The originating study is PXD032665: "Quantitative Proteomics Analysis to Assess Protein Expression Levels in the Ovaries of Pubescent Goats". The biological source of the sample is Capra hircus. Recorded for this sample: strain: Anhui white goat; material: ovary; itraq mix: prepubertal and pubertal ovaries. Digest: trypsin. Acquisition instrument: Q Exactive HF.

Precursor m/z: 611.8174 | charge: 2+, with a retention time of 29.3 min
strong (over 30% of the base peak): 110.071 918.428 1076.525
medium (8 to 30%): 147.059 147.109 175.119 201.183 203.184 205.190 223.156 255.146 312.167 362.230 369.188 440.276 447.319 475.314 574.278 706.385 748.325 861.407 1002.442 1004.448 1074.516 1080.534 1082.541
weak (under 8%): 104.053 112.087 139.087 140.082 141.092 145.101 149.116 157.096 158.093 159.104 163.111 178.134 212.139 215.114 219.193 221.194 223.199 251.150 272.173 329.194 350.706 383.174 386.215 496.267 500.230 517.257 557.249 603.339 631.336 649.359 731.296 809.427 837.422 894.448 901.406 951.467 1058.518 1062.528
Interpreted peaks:
m/z 175.12: y1
m/z 272.17: y2
m/z 329.19: y3
m/z 386.22: y4
m/z 517.26: y5
m/z 574.28: y6
m/z 748.33: y7
m/z 861.41: y8
m/z 362.23: b1
m/z 475.31: b2
m/z 649.36: b3
m/z 706.39: b4
m/z 837.42: b5
m/z 894.45: b6
m/z 951.47: b7
m/z 158.09: y1-17
m/z 255.15: y2-17
m/z 312.17: y3-17
m/z 369.19: y4-17
m/z 500.23: y5-17
m/z 557.25: y6-17
m/z 731.30: y7-17
m/z 447.32: a2
m/z 809.43: a5
m/z 104.05: imm(M)
m/z 112.09: imm(R-17)
Proposed peptide: [+304.2054]-GLC[+71.0371]GMGGPR, 90%
Mods: an iTRAQ 8-plex tag on the N-terminus and propionamide on C3; Chemical formula: C43[13C]7H87N16[15N]O14S2; Calculated mass: 1221.6265 Da; Precursor mass error: -5.1 ppm; Backbone bonds with an ion: 8 of 8; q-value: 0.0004; Neutral mass: 1221.620 Da; Residues whose order the peaks leave open: none